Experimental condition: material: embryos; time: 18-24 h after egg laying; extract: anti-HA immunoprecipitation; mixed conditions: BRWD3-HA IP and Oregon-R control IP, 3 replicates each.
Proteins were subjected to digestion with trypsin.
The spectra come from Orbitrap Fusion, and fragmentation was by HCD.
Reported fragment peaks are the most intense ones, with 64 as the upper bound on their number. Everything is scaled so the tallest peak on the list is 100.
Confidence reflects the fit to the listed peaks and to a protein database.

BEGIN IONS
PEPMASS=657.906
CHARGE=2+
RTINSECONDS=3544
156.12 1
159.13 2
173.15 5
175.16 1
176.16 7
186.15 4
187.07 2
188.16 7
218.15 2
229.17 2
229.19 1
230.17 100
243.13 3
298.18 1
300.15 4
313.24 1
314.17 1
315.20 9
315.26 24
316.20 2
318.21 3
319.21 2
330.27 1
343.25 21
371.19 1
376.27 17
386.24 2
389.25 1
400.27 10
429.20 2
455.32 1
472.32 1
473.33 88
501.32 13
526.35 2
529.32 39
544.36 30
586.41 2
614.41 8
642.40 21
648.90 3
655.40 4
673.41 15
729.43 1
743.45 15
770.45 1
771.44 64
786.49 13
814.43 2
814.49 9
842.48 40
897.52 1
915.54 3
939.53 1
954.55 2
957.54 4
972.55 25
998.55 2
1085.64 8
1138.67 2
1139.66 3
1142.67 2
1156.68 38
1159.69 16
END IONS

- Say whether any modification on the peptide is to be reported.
  Yes. The peptide carries the following: a TMT 6/10/11-plex tag on the N-terminus and a TMT 6/10/11-plex tag on K8.

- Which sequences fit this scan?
  1) [TMT6plex]-IGELEAPK[TMT6plex] - confident, 99%

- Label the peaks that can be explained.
  187.07 (int GE) | 230.17 (intact tag) | 243.13 (int EL) | 300.15 (int GEL) | 314.17 (int LEA) | 315.26 (a1) | 343.25 (b1) | 376.27 (y1) | 400.27 (b2) | 429.20 (int GELE) | 455.32 (y2-H2O) | 473.33 (y2) | 501.32 (a3) | 526.35 (y3-H2O) | 529.32 (b3) | 544.36 (y3) | 614.41 (a4) | 642.40 (b4) | 648.90 (precursor-H2O++) | 655.40 (y4-H2O) | 673.41 (y4) | 743.45 (a5) | 771.44 (b5) | 786.49 (y5) | 814.49 (a6) | 842.48 (b6) | 897.52 (y6-H2O) | 915.54 (y6) | 939.53 (b7) | 954.55 (y7-H2O) | 972.55 (y7)

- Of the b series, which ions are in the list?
  b1, b2, b3, b4, b5, b6 and b7.

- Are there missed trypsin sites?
  Zero missed sites.